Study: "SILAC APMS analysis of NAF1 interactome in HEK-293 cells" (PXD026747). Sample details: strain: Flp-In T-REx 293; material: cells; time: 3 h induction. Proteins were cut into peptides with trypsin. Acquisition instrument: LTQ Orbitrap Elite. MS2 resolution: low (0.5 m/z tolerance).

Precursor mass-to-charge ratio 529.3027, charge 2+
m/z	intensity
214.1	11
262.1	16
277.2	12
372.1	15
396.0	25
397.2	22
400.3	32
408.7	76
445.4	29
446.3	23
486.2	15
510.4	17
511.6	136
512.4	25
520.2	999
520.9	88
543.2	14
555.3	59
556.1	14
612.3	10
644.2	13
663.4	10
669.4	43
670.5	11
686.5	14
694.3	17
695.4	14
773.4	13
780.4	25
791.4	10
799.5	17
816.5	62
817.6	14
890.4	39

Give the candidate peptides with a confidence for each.
QIFNGTFVK(+4.03)
Probability: 0.99

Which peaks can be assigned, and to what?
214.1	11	unassigned
262.1	16	unassigned
277.2	12	unassigned
372.1	15	unassigned
396.0	25	unassigned
397.2	22	unassigned
400.3	32	unassigned
408.7	76	y7^2+
445.4	29	unassigned
446.3	23	unassigned
486.2	15	unassigned
510.4	17	unassigned
511.6	136	unassigned
512.4	25	unassigned
520.2	999	parent-H2O^2+
520.9	88	unassigned
543.2	14	unassigned
555.3	59	y5
556.1	14	y5 iso1
612.3	10	unassigned
644.2	13	unassigned
663.4	10	unassigned
669.4	43	y6
670.5	11	y6 iso1
686.5	14	unassigned
694.3	17	unassigned
695.4	14	unassigned
773.4	13	unassigned
780.4	25	a7
791.4	10	unassigned
799.5	17	unassigned
816.5	62	y7
817.6	14	y7 iso1
890.4	39	b8-NH3

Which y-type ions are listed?
y5, y6 and y7.